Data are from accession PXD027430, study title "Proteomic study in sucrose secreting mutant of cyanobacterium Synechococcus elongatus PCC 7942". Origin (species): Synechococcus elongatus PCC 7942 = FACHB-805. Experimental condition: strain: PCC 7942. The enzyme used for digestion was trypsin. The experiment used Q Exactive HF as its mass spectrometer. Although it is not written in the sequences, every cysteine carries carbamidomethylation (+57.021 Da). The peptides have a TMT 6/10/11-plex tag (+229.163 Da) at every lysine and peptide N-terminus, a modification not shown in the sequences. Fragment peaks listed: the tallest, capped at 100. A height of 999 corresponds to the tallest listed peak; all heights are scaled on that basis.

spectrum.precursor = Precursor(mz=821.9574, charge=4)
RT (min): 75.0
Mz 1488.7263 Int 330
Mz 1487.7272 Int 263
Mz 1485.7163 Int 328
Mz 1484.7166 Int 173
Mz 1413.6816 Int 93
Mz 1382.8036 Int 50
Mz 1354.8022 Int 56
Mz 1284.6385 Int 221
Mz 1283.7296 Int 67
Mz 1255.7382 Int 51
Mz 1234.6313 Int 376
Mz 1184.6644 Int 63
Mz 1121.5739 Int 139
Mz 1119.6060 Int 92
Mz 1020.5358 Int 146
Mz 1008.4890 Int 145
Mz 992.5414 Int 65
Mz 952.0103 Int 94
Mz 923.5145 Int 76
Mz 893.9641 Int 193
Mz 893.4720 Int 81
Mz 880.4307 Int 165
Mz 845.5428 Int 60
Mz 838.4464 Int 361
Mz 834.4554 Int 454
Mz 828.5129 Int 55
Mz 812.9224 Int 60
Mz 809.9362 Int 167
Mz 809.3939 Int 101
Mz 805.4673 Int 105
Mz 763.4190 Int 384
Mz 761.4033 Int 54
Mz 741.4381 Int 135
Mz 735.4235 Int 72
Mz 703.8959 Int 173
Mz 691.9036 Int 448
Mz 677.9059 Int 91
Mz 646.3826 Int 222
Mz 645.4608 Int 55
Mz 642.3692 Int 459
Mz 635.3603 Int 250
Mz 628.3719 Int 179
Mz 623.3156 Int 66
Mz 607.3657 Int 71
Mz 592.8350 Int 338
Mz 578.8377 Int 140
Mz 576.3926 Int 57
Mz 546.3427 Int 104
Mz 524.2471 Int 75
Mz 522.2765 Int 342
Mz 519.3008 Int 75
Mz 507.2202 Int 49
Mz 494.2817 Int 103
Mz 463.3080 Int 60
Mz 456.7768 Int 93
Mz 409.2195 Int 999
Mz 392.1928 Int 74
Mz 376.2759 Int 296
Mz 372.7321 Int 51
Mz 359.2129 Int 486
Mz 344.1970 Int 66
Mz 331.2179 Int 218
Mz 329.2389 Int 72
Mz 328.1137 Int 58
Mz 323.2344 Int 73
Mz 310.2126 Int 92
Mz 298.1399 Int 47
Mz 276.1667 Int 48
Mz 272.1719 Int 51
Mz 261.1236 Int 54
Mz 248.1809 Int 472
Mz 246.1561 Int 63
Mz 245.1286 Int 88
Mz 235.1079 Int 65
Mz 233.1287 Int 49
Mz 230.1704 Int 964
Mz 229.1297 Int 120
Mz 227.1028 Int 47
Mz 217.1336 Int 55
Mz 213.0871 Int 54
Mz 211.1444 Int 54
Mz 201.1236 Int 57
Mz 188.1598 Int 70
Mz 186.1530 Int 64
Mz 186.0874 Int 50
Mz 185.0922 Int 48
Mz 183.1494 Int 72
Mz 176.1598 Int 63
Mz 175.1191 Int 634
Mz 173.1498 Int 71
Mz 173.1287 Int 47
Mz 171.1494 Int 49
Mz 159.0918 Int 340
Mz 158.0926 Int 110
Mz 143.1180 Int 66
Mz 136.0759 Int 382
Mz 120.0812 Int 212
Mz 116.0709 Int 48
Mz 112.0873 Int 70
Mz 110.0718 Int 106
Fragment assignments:
376.2759  y(1)
645.4608  y(3)
323.2344  y(3)++
845.5428  y(5)
546.3427  y(7)++
646.3826  y(9)++
703.8959  y(10)++
761.4033  y(11)++
809.9362  y(12)++
838.4464  y(13)++
952.0103  y(15)++
359.2129  b(1)
519.3008  b(7)++
1184.6644  b(8)
592.8350  b(8)++
1283.7296  b(9)
642.3692  b(9)++
1382.8036  b(10)
691.9036  b(10)++
741.4381  b(11)++
805.4673  b(12)++
828.5129  y(5)-NH3
893.4720  y(14)-H2O++
893.9641  y(14)-NH3++
992.5414  y(16)-H2O++
923.5145  b(6)-NH3
331.2179  a(1)
1255.7382  a(9)
1354.8022  a(10)
328.1137  int PDD
344.1970  int PFV
112.0873  imm(R-NH3)
120.0812  imm(F)
230.1704  tag ion
Peptide call: EQRPSLPFVVVQGPDDAEFVAELRK
Assignment confidence: secure
PTMs: only the fixed ones; Monoisotopic mass: 3283.7971 Da; Mass error: +1.0 ppm; Matched intensity: 38%; Bond coverage: 15 of 24; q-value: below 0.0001; Measured neutral mass: 3283.800 Da; Residues the ladder does not order: Q2-P7, A17-E18, F19-V20, A21-E22, L23-R24
Looks chimeric with: EYLQAWVDYAR/2 at m/z 821.93, with y(1) 175.1191, y(2) 246.1561, y(3) 409.2195, b(2) 522.2765, y(4) 524.2471, y(5) 623.3156, b(3) 635.3603, b(4) 763.4190, y(6) 809.3939, b(5) 834.4554, y(7) 880.4307, y(8) 1008.4890, b(6) 1020.5358, b(7) 1119.6060, y(9) 1121.5739, b(8) 1234.6313, y(10) 1284.6385